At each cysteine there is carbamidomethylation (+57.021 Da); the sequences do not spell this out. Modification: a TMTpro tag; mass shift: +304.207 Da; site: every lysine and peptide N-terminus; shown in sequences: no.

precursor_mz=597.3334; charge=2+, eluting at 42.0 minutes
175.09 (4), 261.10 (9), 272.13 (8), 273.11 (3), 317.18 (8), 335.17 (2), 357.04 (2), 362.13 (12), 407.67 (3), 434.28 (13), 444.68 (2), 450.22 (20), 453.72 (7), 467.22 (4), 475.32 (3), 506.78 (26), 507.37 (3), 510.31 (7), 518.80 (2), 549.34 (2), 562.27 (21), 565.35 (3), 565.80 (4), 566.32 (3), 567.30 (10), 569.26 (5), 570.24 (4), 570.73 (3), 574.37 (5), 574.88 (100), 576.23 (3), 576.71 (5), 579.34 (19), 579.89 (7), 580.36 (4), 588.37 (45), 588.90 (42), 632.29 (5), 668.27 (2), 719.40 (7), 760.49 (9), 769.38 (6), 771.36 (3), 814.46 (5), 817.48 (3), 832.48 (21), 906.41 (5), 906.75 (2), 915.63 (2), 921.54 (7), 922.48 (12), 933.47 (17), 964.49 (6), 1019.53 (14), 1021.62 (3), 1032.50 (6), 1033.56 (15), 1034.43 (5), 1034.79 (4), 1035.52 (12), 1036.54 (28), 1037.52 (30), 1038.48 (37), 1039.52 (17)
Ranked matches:
1. GLWVDSGR | 55%
Precursor neutral mass: 1192.652 Da
Explained peaks: y1 = 175.09, b1 = 362.13, y4 = 434.28, b2 = 475.32, precursor-H2O^2+ = 588.37, y6 = 719.40, b4 = 760.49, y7-H2O = 814.46, y7 = 832.48, b7 = 1019.53

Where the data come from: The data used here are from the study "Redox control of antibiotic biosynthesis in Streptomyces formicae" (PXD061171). Sample species: Streptomyces formicae. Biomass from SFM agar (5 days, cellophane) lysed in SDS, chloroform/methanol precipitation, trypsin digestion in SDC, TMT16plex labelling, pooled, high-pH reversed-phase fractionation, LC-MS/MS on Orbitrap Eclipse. Sample conditions: material: whole-cell biomass; medium: SFM agar; time: 5 days growth. Protease for the digest: trypsin. Instrument and fragmentation method: Orbitrap Eclipse, CID. MS2 resolution: low (0.5 m/z tolerance).